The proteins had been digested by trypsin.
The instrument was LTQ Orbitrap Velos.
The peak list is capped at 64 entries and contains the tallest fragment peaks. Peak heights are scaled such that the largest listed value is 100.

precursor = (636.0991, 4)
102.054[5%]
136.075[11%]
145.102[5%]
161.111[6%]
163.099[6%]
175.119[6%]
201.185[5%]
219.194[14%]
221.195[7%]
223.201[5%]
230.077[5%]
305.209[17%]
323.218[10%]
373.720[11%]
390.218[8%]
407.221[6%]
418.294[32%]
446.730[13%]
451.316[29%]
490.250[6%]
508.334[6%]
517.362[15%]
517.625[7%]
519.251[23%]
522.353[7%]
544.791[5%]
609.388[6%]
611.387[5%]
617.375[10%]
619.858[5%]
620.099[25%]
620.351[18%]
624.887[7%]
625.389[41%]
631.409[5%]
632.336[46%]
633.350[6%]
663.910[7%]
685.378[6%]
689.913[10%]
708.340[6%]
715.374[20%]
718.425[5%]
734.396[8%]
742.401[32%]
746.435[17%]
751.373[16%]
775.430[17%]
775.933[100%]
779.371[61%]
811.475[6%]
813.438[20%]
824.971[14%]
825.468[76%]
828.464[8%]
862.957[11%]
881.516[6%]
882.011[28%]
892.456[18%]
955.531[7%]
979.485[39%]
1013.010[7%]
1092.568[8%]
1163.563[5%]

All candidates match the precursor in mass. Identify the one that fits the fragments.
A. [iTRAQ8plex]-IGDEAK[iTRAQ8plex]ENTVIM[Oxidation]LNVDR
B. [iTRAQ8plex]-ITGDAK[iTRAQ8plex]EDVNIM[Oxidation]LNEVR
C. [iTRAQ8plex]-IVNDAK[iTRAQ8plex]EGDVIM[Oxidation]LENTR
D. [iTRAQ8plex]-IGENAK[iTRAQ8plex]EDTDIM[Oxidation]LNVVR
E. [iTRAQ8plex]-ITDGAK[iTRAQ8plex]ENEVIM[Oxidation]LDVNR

Answer: C
Tally of matched b and y ions: 2 for A, 2 for B, 20 for C, 2 for D and 2 for E.

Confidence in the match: high
Interpreted peaks: y1 at 175.119, y4 at 519.251, y5 at 632.336, y6 at 779.371, y7 at 892.456, y7++ at 446.730, y10 at 1163.563, y12++ at 862.957, y15++ at 1013.010, b1 at 418.294, b2 at 517.362, b3 at 631.409, b4 at 746.435, b6++ at 625.389, b7++ at 689.913, b8++ at 718.425, b9++ at 775.933, b10++ at 825.468, b11++ at 882.011, b12++ at 955.531, y6-CH4SO at 715.374, precursor-CH4SO++++ at 620.099, int(ND) at 230.077, int(K[iTRAQ8plex]EGD) at 734.396, Imm-E at 102.054, precursor-CH4SO++++ iso1 at 620.351